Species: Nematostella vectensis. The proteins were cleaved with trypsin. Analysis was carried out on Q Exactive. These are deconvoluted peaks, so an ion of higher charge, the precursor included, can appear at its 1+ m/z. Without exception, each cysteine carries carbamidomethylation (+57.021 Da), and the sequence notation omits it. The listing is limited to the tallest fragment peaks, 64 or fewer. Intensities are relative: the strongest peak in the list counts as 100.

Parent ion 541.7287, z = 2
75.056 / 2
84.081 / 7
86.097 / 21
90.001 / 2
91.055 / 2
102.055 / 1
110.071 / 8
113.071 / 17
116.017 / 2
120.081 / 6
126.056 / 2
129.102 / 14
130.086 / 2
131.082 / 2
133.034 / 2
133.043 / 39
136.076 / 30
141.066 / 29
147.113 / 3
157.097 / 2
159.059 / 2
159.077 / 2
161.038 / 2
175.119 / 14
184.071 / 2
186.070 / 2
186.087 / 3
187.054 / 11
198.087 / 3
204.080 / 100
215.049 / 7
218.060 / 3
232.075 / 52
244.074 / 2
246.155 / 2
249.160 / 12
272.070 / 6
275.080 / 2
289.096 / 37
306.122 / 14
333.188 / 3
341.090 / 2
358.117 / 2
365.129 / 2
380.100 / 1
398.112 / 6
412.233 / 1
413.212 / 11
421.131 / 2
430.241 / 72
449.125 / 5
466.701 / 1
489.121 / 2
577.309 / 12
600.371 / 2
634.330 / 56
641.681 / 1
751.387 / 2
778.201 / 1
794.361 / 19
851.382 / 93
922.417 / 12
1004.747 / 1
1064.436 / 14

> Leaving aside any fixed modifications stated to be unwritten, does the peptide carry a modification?
No, there is none to report.

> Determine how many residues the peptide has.
It has 10 residues.

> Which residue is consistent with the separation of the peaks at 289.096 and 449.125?
The gap amounts to 160.029; the matching residue is cysteine (C) with carbamidomethylation at residue mass 160.031.

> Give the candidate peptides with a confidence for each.
CAGCGFPSAR (99%)

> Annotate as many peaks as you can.
120.081 is imm(F); 131.082 is SA-CO internal; 133.043 is a1+; 141.066 is SA-H2O internal; 159.077 is SA internal; 175.119 is y1+; 204.080 is a2+; 218.060 is GC internal; 232.075 is b2+; 246.155 is y2+; 275.080 is GCG internal; 289.096 is b3+; 333.188 is y3+; 365.129 is CGF internal; 412.233 is y4-H2O+; 413.212 is y4-NH3+; 421.131 is a4+; 430.241 is y4+; 449.125 is b4+; 577.309 is y5+; 634.330 is y6+; 794.361 is y7+; 851.382 is y8+; 922.417 is y9+

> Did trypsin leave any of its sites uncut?
Count: 0.

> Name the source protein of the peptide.
Ribosomal protein L37 (NEMVEDRAFT_v1g244518, A7SDI8), residues 34 to 43.

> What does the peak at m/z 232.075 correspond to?
m/z 232.075 is b2+: the first 2 residues (CA), charge 1+.